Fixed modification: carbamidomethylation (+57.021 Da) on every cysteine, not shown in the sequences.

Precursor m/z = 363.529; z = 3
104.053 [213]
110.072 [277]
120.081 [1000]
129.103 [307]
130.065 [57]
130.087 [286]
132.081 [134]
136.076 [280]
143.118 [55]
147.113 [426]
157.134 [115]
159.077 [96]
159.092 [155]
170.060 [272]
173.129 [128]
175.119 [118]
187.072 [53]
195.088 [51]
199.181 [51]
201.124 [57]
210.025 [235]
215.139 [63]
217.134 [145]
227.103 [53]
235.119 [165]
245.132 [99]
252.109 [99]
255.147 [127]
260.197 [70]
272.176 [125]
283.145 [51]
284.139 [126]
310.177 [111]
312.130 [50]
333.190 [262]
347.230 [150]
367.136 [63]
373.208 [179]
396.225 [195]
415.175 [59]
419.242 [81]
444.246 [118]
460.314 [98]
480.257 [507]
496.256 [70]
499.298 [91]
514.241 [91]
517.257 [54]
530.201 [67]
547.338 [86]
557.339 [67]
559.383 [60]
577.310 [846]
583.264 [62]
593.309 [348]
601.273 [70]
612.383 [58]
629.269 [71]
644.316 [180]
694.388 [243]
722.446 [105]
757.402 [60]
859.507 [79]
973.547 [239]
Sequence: N[+0.9840]GGHYVISIK, fairly high, 95%
PTMs: deamidation on N1
Calculated mass: 1087.5662 Da
Intensity explained: 27%
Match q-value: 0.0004
Protein match: rRNA 2'-O-methyltransferase fibrillarin (Tb10.6k15.3160, Q38AL4)
Taxon: Trypanosoma brucei
Residues whose order the peaks leave open: none
Peak assignments: 147.113 y1, 129.103 y1-H2O, 130.087 y1-NH3, 136.076 Imm-Y, 110.072 Imm-H, 973.547 y9, 347.230 y3, 722.446 y6, 252.109 int GGH, 460.314 y4, 859.507 y7, 629.269 b6, 260.197 y2, 601.273 a6, 530.201 b5, 367.136 b4, 559.383 y5, 415.175 int GGHY

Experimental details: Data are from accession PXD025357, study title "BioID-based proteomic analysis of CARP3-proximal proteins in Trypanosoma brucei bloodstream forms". The biological source of the sample is Trypanosoma brucei. Cleaved with trypsin. Tandem mass spectra were obtained on Q Exactive. These are deconvoluted peaks, so an ion of higher charge, the precursor included, can appear at its 1+ m/z.